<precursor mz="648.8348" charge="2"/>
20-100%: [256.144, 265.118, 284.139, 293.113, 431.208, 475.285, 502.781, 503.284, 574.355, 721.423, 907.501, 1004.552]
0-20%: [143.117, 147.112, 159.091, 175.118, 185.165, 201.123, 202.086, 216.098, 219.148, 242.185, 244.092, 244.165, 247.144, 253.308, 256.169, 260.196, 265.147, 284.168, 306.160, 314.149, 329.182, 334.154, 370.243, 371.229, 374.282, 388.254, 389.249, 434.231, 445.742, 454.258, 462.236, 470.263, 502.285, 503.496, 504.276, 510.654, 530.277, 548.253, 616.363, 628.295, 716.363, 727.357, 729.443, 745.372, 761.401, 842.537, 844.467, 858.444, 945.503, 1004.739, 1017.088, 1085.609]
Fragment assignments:
y1 +K: 147.112
y2 +I: 260.196
y3 +Q: 388.254
y4 +S: 475.285
y5 +V: 574.355
y6 +F: 721.423
y7 +W: 907.501
y7++: 454.258
y8 +P: 1004.552
y8++: 502.781
b2 +YE: 293.113
y2-H2O: 242.185
y3-H2O: 370.243
y3-NH3: 371.229
y7-NH3++: 445.742
a2: 265.118
SQ internal: 216.098
FV-CO internal: 219.148
FV internal: 247.144
PW-CO internal: 256.144
PW internal: 284.139
WF-CO internal: 306.160
SQI internal: 329.182
WF internal: 334.154
PWF internal: 431.208
FVSQ internal: 462.236
PWFV internal: 530.277
immonium W: 159.091
y8++ isotope: 503.284
Top hit: YEPWFVSQIK
How sure: confident, 99%
Lower-ranked matches: none close
Molecular formula: C64H89N13O16
Calculated mass: 1295.6550 Da
Bonds covered: 8 of 9
From protein: Large ribosomal subunit protein uL3 (rplC, Q6MJ15)
Protein positions: 43-52
Observed mass: 1295.655 Da

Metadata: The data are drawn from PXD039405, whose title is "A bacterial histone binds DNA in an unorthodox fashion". Sample details: organism: Bdellovibrio bacteriovorus; material: cells; extract: whole cell extract; method: Q Exactive, HCD, 120 min gradient. Protein digestion was performed with trypsin. These are HCD spectra.